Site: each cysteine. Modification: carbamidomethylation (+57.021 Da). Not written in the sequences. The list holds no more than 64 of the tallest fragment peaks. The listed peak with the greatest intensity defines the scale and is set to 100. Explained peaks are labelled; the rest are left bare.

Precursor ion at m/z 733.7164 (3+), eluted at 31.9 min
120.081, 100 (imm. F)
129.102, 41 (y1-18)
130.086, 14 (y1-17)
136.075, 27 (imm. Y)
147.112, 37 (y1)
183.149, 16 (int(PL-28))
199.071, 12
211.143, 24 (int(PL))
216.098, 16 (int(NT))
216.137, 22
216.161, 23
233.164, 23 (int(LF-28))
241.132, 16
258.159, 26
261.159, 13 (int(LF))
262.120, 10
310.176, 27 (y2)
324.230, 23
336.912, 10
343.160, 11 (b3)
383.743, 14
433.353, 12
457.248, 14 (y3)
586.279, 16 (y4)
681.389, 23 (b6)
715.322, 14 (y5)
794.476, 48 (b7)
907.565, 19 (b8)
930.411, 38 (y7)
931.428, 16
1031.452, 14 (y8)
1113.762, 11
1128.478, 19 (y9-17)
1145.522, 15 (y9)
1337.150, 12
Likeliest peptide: INDKPLILFNTSQEEFYK (0.99)
PTMs: none
Elemental formula: C102H155N23O31
Cleavages seen: 12 of 17
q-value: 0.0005
Source protein: Uncharacterized protein (H312_01590, A0A059F1E5)
Residues: 338-355
Organism: Anncaliia algerae

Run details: The biological source of the sample is Anncaliia algerae. Recorded for this sample: material: purified polar tubes from germinated spores; extract: sequential extract: 2.5% SDS, then 2.5% SDS with 100 mM DTT. Enzymatic digestion was performed using trypsin. Fragment spectra were generated by HCD and measured on Q Exactive HF.